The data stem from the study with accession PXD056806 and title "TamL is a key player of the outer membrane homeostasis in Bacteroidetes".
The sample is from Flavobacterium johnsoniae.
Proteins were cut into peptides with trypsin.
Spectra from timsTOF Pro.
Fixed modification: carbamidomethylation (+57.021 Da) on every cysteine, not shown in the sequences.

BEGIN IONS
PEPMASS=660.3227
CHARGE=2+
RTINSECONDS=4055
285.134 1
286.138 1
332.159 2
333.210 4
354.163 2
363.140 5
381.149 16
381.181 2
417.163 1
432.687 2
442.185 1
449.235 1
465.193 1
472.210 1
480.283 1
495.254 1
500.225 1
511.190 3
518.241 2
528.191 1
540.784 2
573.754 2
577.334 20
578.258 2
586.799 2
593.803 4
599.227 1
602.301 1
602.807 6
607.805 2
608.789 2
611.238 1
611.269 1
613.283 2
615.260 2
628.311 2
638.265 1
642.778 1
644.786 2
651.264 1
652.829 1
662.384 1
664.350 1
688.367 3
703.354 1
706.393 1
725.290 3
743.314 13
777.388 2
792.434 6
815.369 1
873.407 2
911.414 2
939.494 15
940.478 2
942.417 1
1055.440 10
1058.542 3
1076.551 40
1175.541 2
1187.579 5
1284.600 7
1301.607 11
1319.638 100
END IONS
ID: DQHFSQPFSVK
Confidence: 99%
Molecular formula: C60H86N16O18; Calculated mass: 1318.6306 Da
Matched peaks: y3+ +SVK 333.210 | y4+ +F 480.283 | y5+ +P 577.334 | y7+ +SQ 792.434 | y8+ +F 939.494 | y9+ +H 1076.551 | y10++ +Q 602.807 | b3+ +DQH 381.149 | b5+ +FS 615.260 | b6+ +Q 743.314 | y6-NH3+ 688.367 | y9-H2O+ 1058.542 | y10-NH3+ 1187.579 | y10-H2O++ 593.803 | b3-H2O+ 363.140 | b4-NH3+ 511.190 | b6-H2O+ 725.290 | b10-H2O++ 578.258 | prec+ 1319.638 | HF internal 285.134 | PFS internal 332.159 | QHFS internal 500.225